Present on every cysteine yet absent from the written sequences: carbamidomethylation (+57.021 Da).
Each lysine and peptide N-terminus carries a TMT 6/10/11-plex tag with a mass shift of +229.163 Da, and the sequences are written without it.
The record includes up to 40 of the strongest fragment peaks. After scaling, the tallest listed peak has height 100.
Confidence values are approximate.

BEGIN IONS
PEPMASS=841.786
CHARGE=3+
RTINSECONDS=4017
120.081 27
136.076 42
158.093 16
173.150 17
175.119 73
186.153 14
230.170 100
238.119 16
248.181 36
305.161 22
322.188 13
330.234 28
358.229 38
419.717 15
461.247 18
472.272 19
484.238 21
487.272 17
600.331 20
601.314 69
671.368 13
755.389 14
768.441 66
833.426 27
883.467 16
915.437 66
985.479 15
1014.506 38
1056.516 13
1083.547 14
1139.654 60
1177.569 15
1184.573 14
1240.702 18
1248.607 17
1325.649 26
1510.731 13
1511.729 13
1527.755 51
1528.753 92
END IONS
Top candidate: EQNPGTEAQVTPLQQLVSQAR 0.98
Modified residues: only the fixed ones
Chemical formula: C104[13C]4H180N31[15N]O37
Monoisotopic mass: 2522.3292 Da
Matched intensity: 35%
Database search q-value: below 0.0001
Neutral mass: 2522.336 Da
Annotated peaks:
| m/z | ion |
|---|---|
| 158.093 | y_1-NH3 |
| 175.119 | y_1 |
| 230.170 | tag ion |
| 461.247 | y_4 |
| 487.272 | b_2 |
| 601.314 | b_3 |
| 755.389 | b_5 |
| 985.479 | b_7 |
| 1056.516 | b_8 |
| 1139.654 | y_10 |
| 1184.573 | b_9 |
| 1240.702 | y_11 |

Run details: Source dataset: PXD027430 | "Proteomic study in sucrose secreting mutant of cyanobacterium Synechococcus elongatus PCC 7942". Sample from Synechococcus elongatus PCC 7942 = FACHB-805. Experimental condition: strain: PCC 7942. Digestion of the proteins employed trypsin. Instrument used: Q Exactive HF.